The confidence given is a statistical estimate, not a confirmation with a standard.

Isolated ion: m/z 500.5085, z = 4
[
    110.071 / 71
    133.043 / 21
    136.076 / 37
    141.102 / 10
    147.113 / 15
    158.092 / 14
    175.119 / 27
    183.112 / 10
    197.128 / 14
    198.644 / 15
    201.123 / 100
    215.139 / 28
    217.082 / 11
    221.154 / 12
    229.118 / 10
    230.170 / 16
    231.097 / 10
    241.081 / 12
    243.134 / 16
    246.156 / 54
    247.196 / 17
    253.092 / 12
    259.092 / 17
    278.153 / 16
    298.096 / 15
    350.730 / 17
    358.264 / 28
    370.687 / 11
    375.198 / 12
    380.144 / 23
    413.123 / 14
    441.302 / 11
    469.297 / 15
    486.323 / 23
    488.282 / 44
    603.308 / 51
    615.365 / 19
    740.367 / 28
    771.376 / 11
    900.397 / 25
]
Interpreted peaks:
y1 +R: 175.12
y2 +A: 246.16
y3 +E: 375.20
y4 +L: 488.28
y5 +D: 603.31
y6 +H: 740.37
y6^2: 370.69
y7 +C(cam): 900.40
b1 +(tmt)-K: 358.26
b2 +Q: 486.32
b3 +E: 615.37
y1-NH3: 158.09
b2-NH3: 469.30
internal DL-CO: 201.12
internal EL-CO: 215.14
internal DL: 229.12
internal EE-CO: 231.10
internal EE-H2O: 241.08
internal EL: 243.13
internal HD: 253.09
internal EE: 259.09
internal C(cam)H: 298.10
internal C(cam)HD: 413.12
imm. H: 110.07
imm. C(cam): 133.04
intact tag: 230.17
Assignment: (tmt)-KQELEEIC(cam)HDLEAR
Assignment confidence: 0.55
Also possible: K(tmt)QELEEIC(cam)HDLEAR - 0.45
The fragments leave the site open.
Protein: Myosin-9 (MYH9, P35579); Taxon: Homo sapiens

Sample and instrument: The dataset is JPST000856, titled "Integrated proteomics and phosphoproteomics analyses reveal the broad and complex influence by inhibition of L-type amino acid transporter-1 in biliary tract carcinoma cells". Organism of origin: Homo sapiens. Sample conditions: strain: KKU-100; material: biliary tract cancer cells; extract: whole proteome. Digested with trypsin. Instrument of acquisition: Q Exactive.